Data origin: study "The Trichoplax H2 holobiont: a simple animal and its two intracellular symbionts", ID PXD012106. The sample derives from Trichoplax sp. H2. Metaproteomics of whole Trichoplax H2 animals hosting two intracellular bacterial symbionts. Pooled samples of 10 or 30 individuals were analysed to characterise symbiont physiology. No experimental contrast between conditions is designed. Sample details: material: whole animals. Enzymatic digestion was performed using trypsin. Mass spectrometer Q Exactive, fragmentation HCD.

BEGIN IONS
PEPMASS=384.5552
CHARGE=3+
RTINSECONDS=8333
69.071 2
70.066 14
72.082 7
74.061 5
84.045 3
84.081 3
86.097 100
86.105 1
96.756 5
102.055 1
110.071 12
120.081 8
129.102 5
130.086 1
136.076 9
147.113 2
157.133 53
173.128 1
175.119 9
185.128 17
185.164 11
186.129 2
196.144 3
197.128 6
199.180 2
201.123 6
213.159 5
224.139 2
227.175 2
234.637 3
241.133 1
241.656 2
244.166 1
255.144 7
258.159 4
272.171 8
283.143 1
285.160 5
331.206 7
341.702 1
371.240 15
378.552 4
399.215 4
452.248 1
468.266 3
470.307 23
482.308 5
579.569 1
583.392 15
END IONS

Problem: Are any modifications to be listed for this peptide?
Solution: No, none to report.

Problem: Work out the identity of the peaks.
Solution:
immonium L/I: 86.097
immonium H: 110.071
y1: 175.119
immonium V: 72.082
y3: 331.206
immonium T: 74.061
y5^2: 285.160
parent-H2O^3: 378.552
y7^2: 399.215
immonium Q-NH3: 84.045
y4: 468.266
y4^2: 234.637
b2-H2O: 224.139
y6^2: 341.702
b4-H2O: 452.248

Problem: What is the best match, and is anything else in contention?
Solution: QLIDITHGVR [0.99]